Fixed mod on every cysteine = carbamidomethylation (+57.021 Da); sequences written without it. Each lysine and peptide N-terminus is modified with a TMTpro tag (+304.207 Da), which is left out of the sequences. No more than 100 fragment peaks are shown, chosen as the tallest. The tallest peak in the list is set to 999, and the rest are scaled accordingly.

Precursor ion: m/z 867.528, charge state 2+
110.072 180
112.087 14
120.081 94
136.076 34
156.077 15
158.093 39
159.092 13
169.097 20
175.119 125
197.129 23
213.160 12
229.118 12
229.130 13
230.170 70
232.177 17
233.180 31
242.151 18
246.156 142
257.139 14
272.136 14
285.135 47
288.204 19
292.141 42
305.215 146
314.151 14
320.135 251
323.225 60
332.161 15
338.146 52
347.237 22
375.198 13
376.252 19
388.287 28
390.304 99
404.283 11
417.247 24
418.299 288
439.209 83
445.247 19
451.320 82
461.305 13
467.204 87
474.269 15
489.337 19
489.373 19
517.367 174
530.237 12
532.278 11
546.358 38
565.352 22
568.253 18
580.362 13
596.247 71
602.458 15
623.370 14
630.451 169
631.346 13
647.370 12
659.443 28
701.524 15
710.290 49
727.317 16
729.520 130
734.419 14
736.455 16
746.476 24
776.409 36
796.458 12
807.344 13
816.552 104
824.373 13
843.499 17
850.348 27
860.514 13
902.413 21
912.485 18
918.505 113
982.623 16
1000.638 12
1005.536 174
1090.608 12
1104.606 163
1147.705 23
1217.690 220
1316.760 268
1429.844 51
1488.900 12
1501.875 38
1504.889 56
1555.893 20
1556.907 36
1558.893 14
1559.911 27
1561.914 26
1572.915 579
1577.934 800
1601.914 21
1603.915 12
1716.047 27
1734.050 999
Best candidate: LVLVSPSFLVEAR
P(correct): 99%
PTMs: only the fixed ones; Molecular formula: C75[13C]7H137N17[15N]2O21; Theoretical neutral mass: 1733.0412 Da; Matched intensity: 51%; Backbone bonds with an ion: 11 of 12; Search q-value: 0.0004; Protein match: Kelch repeat and BTB domain-containing protein 12 (KBTBD12, A0A9F2RDB9); Residues: 222-234; Neutral mass: 1733.041 Da
Matched peaks: immonium R-NH3 at 112.09, immonium F at 120.08, y1-NH3+ at 158.09, y1+ at 175.12, y2-NH3+ at 229.13, y2+ at 246.16, cleaved tag at 305.22, int PSF-H2O at 314.15, int PSF at 332.16, y3+ at 375.20, a1+ at 390.30, b1+ at 418.30, int PSFL at 445.25, y4+ at 474.27, a2+ at 489.37, b2+ at 517.37, a3+ at 602.46, b3+ at 630.45, a4+ at 701.52, b4+ at 729.52, y6+ at 734.42, b5+ at 816.55, y8+ at 918.51, b7-H2O+ at 982.62, b7+ at 1000.64, y9+ at 1005.54, y10+ at 1104.61, b8+ at 1147.71, y11+ at 1217.69, y12+ at 1316.76, b11+ at 1488.90, p+ at 1734.05

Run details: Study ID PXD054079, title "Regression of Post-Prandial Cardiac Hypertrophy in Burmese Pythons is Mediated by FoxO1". The sample was obtained from Python bivittatus. Ventricle lysed in SDS buffer, reduced/alkylated, SP3 digestion with Lys-C/trypsin, TMTpro 16-plex labelling, high-pH reversed-phase fractionation into 12 fractions, nano C18 LC on Q Exactive HF-X, HCD MS2 data-dependent top-15. Sample conditions: material: heart ventricle tissue; mixed: pooled feeding timepoints (TMT multiplex). Digestion: trypsin. The spectra were recorded on Q Exactive HF-X. Fragments with a clear isotope pattern were recalculated as singly charged ions.